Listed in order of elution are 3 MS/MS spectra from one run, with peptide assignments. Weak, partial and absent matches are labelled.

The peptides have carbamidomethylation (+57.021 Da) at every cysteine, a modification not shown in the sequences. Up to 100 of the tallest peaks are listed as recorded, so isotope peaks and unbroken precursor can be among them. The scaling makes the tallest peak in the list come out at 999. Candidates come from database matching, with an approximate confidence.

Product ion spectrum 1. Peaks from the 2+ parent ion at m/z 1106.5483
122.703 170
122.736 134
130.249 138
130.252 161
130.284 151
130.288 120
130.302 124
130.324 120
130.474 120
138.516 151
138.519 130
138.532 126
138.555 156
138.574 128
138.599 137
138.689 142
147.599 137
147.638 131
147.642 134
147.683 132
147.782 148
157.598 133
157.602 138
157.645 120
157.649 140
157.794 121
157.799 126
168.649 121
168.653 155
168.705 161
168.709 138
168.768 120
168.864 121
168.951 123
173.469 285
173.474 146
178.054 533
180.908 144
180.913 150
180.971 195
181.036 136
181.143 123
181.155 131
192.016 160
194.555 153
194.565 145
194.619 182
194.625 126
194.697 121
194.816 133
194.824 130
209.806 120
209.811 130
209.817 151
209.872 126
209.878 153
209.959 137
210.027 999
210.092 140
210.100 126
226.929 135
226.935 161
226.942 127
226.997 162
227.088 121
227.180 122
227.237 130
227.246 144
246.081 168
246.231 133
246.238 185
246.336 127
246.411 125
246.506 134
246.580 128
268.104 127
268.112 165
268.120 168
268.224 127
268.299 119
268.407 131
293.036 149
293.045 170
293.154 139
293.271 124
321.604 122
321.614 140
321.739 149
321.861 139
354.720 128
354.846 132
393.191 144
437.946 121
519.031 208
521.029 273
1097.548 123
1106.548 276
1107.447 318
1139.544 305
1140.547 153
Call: unassigned

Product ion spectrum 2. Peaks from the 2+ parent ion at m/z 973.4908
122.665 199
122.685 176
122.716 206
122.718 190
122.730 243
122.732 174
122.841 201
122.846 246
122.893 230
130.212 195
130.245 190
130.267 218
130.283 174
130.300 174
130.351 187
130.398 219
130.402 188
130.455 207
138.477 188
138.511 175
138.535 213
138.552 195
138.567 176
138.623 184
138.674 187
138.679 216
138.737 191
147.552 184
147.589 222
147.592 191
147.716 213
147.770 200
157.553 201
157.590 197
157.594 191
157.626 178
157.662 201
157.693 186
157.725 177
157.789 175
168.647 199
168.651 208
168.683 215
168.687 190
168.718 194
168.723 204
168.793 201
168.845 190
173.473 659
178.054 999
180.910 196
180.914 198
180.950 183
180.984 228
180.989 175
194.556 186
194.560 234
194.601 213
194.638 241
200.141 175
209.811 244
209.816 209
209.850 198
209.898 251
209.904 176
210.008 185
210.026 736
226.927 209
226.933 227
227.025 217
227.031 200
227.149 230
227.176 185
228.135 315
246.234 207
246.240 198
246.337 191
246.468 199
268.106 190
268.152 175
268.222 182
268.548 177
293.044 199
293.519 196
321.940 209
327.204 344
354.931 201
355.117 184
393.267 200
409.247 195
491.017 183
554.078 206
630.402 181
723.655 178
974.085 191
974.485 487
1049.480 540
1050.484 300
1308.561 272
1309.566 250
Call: no peptide assigned

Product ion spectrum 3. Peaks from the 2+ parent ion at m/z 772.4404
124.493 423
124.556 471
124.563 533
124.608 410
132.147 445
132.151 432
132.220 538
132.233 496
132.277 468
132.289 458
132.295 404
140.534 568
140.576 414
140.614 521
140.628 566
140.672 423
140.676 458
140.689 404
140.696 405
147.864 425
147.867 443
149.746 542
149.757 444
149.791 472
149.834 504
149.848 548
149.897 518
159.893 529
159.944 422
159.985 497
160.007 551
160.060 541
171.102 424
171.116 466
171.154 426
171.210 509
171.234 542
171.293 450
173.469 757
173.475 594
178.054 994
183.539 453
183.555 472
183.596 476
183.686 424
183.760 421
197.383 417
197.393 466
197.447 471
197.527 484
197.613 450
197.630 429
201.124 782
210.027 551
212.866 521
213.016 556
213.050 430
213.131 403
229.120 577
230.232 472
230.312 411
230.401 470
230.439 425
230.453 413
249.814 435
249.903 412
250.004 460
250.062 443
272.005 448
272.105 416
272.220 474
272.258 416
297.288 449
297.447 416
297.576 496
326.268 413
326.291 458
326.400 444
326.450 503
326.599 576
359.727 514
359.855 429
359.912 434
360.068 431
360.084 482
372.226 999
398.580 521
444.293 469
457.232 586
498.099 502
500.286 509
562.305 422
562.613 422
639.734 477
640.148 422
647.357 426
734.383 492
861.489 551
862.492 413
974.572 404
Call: no confident match

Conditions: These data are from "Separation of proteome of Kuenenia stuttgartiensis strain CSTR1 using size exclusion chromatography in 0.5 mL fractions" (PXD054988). In terms of species, the sample is from Candidatus Kuenenia stuttgartensis. French press lysis, SEC (Superdex 200, 100 mM ammonium bicarbonate), GAPDH internal standard, DTT/IAA, trypsin digestion, C18 desalting, nano-LC-MS/MS on Orbitrap Fusion, 60 min gradient. Digest: trypsin. Precursors were fragmented using HCD; instrument: Orbitrap Fusion.